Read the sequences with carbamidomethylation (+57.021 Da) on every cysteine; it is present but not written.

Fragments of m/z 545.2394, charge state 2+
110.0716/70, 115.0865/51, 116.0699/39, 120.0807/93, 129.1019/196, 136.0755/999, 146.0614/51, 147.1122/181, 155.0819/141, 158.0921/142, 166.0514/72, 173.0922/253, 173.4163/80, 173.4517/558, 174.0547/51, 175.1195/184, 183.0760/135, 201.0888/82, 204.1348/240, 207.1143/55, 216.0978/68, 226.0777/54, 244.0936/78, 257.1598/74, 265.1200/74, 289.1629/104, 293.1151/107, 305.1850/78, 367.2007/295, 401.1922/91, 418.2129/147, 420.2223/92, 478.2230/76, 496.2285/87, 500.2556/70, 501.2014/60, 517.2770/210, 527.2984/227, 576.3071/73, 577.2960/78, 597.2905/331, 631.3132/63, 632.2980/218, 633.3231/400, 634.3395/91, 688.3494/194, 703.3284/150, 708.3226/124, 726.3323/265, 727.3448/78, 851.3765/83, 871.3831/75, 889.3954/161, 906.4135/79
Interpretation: EAYETEYGK
Conf.: 99%
Other contenders: n/a
PTMs: none
Monoisotopic mass: 1088.4662 Da
Precursor error: -1.8 ppm
Share of listed intensity explained: 41%
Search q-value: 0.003
Protein: Creatinase (HMPREF0397_1178, D5RD93)
Protein's organism: Fusobacterium nucleatum
Measured neutral mass: 1088.464 Da
Fragment matches:
129.1019	y1-18
136.0755	Y immonium
147.1122	y1
173.0922	a2
183.0760	b2-18
201.0888	b2
204.1348	y2
367.2007	y3
597.2905	y5
708.3226	y6-18
726.3323	y6
871.3831	y7-18
889.3954	y7

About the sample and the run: Organism: Fusobacterium nucleatum subsp. nucleatum ATCC 23726. Enzyme: trypsin. MS instrument: Orbitrap Fusion | fragmentation: HCD.